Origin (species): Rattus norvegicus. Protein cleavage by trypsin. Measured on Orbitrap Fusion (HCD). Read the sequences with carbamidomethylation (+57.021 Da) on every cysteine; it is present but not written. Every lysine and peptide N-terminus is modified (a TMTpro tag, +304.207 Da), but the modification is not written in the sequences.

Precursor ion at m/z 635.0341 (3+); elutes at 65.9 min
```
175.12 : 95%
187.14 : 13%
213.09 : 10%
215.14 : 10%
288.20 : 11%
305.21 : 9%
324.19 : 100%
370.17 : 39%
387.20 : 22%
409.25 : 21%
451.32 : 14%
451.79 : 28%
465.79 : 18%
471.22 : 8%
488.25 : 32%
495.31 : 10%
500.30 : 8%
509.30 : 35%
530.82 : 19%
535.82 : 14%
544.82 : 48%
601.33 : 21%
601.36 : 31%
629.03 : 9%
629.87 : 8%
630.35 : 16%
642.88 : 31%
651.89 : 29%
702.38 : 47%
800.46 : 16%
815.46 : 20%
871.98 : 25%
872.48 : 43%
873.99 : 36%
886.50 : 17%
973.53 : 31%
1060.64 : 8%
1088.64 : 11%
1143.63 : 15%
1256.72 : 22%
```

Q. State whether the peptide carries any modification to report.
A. No, none.

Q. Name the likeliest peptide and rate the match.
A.
- RADIGISALTITPDR (99%)

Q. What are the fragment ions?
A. 175.12 is y_1, 387.20 is y_3, 488.25 is y_4, 601.33 is y_5, 702.38 is y_6, 815.46 is y_7, 886.50 is y_8, 973.53 is y_9, 1143.63 is y_11, 1256.72 is y_12, 324.19 is b_3²⁺, 409.25 is b_5²⁺, 465.79 is b_6²⁺, 509.30 is b_7²⁺, 1088.64 is b_8, 544.82 is b_8²⁺, 601.36 is b_9²⁺, 651.89 is b_10²⁺, 370.17 is y_3-NH3, 471.22 is y_4-NH3, 630.35 is b_3-NH3, 800.46 is b_5-NH3, 500.30 is b_7-H2O²⁺, 535.82 is b_8-H2O²⁺, 642.88 is b_10-H2O²⁺, 1060.64 is a_8, 629.03 is precursor-H2O³⁺, 187.14 is internal LT-CO, 213.09 is internal PD, 215.14 is internal LT, 305.21 is whole tag

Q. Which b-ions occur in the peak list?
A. b3, b5, b6, b7, b8, b9 and b10.